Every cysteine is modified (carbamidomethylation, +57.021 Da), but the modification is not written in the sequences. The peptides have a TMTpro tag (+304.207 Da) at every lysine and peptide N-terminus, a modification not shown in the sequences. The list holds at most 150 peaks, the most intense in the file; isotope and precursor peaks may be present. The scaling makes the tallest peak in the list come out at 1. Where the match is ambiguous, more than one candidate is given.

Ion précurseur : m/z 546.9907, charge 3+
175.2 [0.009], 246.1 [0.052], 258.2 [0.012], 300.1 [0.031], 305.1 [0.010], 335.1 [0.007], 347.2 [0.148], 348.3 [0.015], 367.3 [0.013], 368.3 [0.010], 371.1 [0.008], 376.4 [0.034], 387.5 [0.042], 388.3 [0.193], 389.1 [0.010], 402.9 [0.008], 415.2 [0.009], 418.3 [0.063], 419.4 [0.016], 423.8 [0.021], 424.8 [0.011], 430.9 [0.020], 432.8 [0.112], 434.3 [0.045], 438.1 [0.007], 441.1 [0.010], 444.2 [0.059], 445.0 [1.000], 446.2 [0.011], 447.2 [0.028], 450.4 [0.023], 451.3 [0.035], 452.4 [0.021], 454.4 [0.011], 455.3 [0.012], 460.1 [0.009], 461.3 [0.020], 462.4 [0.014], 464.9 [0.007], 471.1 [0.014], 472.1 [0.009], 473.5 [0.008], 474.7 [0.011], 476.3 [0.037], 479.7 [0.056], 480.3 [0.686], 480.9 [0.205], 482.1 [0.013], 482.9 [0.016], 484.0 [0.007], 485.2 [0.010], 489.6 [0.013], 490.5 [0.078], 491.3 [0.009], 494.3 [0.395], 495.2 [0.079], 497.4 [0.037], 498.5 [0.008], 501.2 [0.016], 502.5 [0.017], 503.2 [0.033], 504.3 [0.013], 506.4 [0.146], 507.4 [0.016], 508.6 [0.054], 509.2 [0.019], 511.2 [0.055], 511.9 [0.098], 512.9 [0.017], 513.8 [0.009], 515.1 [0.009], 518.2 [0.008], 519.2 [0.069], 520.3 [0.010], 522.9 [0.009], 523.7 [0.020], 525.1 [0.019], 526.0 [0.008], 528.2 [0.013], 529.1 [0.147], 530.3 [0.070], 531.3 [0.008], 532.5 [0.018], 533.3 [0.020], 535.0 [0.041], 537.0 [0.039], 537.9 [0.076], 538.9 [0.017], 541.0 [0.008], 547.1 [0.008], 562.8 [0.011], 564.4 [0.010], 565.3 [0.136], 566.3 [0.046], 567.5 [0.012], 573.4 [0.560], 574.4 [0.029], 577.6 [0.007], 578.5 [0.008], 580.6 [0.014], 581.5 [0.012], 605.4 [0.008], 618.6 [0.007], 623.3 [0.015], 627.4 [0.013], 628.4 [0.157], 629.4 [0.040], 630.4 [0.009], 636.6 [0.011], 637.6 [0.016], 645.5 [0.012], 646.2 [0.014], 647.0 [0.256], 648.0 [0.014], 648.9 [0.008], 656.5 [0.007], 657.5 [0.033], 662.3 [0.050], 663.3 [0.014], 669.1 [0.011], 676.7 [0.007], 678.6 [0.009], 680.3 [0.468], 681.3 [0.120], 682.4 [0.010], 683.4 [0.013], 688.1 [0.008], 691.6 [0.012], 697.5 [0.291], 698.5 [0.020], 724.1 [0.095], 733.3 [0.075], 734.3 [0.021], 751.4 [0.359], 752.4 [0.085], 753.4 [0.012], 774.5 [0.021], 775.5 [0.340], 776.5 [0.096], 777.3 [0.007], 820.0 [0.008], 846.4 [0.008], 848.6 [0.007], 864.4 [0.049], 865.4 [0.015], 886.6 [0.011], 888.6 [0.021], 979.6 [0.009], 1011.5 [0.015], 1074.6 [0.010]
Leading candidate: LPIFIADAFTAR (99%)
Modified residues: only the fixed ones
Matched intensity: 71%
Organism: Homo sapiens
Observed mass: 1637.950 Da
Labelled peaks:
246.1	y2
347.2	y3
494.3	y4
565.3	y5
680.3	y6
751.4	y7
376.4	y7^2
864.4	y8
432.8	y8^2
506.4	y9^2
418.3	b1
628.4	b3
775.5	b4
388.3	b4^2
888.6	b5
445.0	b5^2
480.3	b6^2
537.9	b7^2
573.4	b8^2
647.0	b9^2
697.5	b10^2
476.3	y4-H2O
662.3	y6-H2O
724.1	b11-H2O^2
419.4	b1 13C
495.2	y4 13C
566.3	y5 13C
629.4	b3 13C
663.3	y6-H2O 13C
681.3	y6 13C
752.4	y7 13C
776.5	b4 13C
865.4	y8 13C

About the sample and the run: The sample was obtained from Homo sapiens. The sample: material: retina (macular punch inferior to fovea); mixed in multiplex: post-mortem interval 12 h and 18 h, 7 donors; fraction: high pH fraction 35% acetonitrile. The digestion used trypsin. The mass spectrometer used was Orbitrap Eclipse, with CID as the fragmentation method. Fragments were measured at unit resolution, so match them within 0.5 m/z.